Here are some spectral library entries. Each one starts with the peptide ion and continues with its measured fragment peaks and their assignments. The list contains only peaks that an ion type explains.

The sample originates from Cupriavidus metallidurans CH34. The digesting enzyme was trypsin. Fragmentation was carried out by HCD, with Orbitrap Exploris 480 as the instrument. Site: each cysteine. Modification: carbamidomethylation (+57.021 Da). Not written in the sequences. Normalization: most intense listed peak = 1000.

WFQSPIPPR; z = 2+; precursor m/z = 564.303
	120.081	1000 "imm. F"
	159.091	591 "imm. W"
	175.119	321 "y1"
	255.149	156 "y2-17"
	306.161	393 "a2"
	369.224	505 "y3"
	579.363	597 "y5"
	666.394	538 "y6"
	777.423	183 "y7-17"
	794.455	682 "y7"
	941.522	343 "y8"
Confidence: secure

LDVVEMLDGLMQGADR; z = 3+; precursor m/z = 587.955
	158.092	185 "y1-17"
	171.150	162 "internal-VV-28"
	175.119	625 "y1"
	187.071	142 "internal-AD"
	199.145	146 "internal-VV"
	201.123	346 "a2"
	229.118	773 "b2"
	233.096	215 "internal-EM-28"
	261.090	120 "internal-EM"
	286.139	214 "internal-LDG"
	314.170	162 "internal-DVV"
	328.186	428 "b3"
	361.181	109 "y3"
	401.172	99 "y4-17"
	418.203	1000 "y4"
	528.258	181 "y5-18"
	529.234	373 "y5-17"
	546.263	711 "y5"
	556.291	121 "b5"
	677.301	882 "y6"
	687.334	212 "b6"
	847.409	297 "y8"
	962.438	328 "y9"
	972.457	110 "b9"
Confidence: secure